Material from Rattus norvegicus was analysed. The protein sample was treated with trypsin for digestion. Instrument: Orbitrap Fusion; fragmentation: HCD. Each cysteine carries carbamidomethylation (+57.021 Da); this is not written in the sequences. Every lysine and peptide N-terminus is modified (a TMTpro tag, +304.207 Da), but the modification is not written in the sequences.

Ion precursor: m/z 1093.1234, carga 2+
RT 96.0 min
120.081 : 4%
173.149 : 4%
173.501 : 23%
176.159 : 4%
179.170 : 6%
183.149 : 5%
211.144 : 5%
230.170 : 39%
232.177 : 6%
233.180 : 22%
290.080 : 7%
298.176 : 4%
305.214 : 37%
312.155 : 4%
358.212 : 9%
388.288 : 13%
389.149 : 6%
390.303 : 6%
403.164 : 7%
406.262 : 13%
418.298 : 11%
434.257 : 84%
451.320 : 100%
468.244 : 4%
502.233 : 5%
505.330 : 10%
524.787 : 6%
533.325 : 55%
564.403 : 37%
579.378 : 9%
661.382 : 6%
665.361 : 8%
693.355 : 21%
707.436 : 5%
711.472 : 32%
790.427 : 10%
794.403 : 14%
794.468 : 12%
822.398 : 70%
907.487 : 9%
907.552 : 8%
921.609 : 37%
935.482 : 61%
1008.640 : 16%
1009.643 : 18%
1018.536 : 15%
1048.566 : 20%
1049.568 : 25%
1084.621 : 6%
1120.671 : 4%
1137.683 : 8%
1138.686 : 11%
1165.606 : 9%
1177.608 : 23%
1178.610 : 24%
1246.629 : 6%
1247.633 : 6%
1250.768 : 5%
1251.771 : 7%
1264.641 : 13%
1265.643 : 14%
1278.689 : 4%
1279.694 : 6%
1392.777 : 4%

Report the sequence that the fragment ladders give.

In neutral form, the 2+ precursor at m/z 1093.1234 has a mass of 2184.232 Da.

y ions read from the C-terminal end; the starting point is water plus a proton (19.018):
y1 451.320: +432.302 = K(+304.21)
y2 579.378: +128.058 = Q
y3 707.436: +128.058 = Q
y4 794.468: +87.032 = S
y5 907.552: +113.084 = L/I
Beyond the last y ion, up to the whole peptide (MH+): 1277.69 = a gap, left open

b series, read from the N-terminus, beginning at a proton (1.007):
b1 418.298: +417.291 = L/I with the terminal +304.21
b2 533.325: +115.027 = D
b3 661.382: +128.057 = Q
b4 790.427: +129.045 = E
b6 1018.536: +228.109 = a gap that fits D + L/I, or E + V, or M + P (order open)
b7 1165.606: +147.070 = F
b8 1278.689: +113.083 = L/I

These singly charged ions give only part of the sequence: LDQE<gap 228.109>FLLSQQK. Each L may be isoleucine.

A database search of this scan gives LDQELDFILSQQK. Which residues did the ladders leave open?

228.109 = LD (calculated 228.111)
Total: 2184.229 Da calculated, 2184.232 Da from the precursor.

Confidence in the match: confident, 99%
Assignments: 451.32 = y1 +K, 579.38 = y2 +Q, 707.44 = y3 +Q, 794.47 = y4 +S, 907.55 = y5 +L, 418.30 = b1 +L, 533.33 = b2 +D, 661.38 = b3 +Q, 790.43 = b4 +E, 1018.54 = b6 +LD, 1165.61 = b7 +F, 1278.69 = b8 +I, 390.30 = a1, 505.33 = a2, 120.08 = Imm-F, 305.21 = cleaved tag